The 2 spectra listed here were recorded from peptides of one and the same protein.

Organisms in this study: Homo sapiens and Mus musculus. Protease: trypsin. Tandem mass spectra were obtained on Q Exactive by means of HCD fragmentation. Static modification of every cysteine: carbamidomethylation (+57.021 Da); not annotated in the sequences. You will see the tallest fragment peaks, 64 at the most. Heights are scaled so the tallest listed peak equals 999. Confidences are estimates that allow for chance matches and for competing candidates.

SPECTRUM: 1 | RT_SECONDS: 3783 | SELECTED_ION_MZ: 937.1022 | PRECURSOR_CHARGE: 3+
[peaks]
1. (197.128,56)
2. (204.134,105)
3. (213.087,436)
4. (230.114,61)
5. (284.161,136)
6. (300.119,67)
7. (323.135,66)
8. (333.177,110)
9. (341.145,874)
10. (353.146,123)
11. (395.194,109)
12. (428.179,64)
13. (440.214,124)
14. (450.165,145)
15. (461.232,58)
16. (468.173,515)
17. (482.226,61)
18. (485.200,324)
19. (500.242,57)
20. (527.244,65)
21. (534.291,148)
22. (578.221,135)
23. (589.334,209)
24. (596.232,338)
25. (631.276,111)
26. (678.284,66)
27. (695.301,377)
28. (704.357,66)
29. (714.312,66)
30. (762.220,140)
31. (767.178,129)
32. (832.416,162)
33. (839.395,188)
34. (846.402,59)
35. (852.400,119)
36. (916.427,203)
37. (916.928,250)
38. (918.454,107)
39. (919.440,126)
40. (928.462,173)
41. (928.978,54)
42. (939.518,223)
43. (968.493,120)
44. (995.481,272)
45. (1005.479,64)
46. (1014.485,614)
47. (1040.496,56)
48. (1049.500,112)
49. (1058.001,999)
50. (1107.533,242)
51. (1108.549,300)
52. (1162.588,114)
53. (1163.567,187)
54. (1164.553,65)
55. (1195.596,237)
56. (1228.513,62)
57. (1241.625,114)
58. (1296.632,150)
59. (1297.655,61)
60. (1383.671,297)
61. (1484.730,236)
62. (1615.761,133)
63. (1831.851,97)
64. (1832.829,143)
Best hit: [-17.0265]-QGSPDQVSPVSEMTSTSLYQDKQEGK
Probability: 99%
Not ruled out: none in contention
Fragment assignments: 197.128 [internal-PV]; 204.134 [y(2)]; 213.087 [internal-PD]; 284.161 [internal-VSP]; 300.119 [internal-SPD]; 333.177 [y(3)]; 341.145 [internal-PDQ]; 353.146 [b(4)]; 428.179 [internal-SPDQ]; 440.214 [internal-PDQV]; 450.165 [b(5)-H2O]; 461.232 [y(4)]; 468.173 [b(5)]; 527.244 [internal-PDQVS]; 578.221 [b(6)-H2O]; 589.334 [y(5)]; 596.232 [b(6)]; 695.301 [b(7)]; 704.357 [y(6)]; 832.416 [y(7)]; 916.427 [y(16)^2]; 916.928 [y(16)^2 13C]; 995.481 [y(8)]; 1005.479 [y(18)-H2O^2]; 1014.485 [y(18)^2]; 1058.001 [y(19)^2]; 1107.533 [y(20)^2]; 1195.596 [y(10)]; 1296.632 [y(11)]; 1383.671 [y(12)]; 1484.730 [y(13)]; 1615.761 [y(14)]; 1831.851 [y(16)]

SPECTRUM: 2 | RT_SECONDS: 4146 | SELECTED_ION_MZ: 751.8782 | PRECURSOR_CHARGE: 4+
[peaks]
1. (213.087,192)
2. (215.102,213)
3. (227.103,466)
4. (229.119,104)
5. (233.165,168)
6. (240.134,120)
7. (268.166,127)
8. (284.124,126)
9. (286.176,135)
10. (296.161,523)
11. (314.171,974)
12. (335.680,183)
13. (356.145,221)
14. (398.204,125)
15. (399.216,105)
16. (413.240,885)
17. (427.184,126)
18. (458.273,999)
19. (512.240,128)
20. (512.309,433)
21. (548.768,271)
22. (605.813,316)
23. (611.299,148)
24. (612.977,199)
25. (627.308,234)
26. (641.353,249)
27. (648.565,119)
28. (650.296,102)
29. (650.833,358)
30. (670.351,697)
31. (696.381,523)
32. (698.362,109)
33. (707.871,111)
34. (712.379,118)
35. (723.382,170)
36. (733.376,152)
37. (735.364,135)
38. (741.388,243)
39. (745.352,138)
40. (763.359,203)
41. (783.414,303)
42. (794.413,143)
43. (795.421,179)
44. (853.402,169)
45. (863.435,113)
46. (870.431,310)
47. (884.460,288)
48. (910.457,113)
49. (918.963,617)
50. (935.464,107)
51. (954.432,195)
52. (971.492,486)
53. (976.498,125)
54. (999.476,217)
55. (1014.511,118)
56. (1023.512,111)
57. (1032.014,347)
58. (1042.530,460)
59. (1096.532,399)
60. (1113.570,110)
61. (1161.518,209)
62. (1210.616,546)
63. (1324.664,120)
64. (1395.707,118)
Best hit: [+42.0106]-ATVVVEATEPEPSGSIANPAASTSPSLSHR
Probability: 99%
Not ruled out: none in contention
Fragment assignments: 215.102 [b(2)]; 227.103 [internal-EP]; 229.119 [internal-VE]; 240.134 [internal-PAA]; 286.176 [a(3)]; 296.161 [b(3)-H2O]; 314.171 [b(3)]; 356.145 [internal-EPE]; 399.216 [y(3)]; 413.240 [b(4)]; 512.309 [b(5)]; 548.768 [y(11)-NH3^2]; 605.813 [y(12)^2]; 612.977 [y(19)^3]; 641.353 [b(6)]; 696.381 [y(6)]; 698.362 [y(14)^2]; 712.379 [b(7)]; 783.414 [y(7)]; 795.421 [b(8)-H2O]; 870.431 [y(18)^2]; 884.460 [y(8)]; 910.457 [y(19)-NH3^2]; 918.963 [y(19)^2]; 971.492 [y(9)]; 1023.512 [y(21)-NH3^2]; 1032.014 [y(21)^2]; 1042.530 [y(10)]; 1096.532 [y(22)^2]; 1113.570 [y(11)]; 1210.616 [y(12)]; 1324.664 [y(13)]; 1395.707 [y(14)]

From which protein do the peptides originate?
Microtubule-associated protein 1B (MAP1B, P46821, Homo sapiens).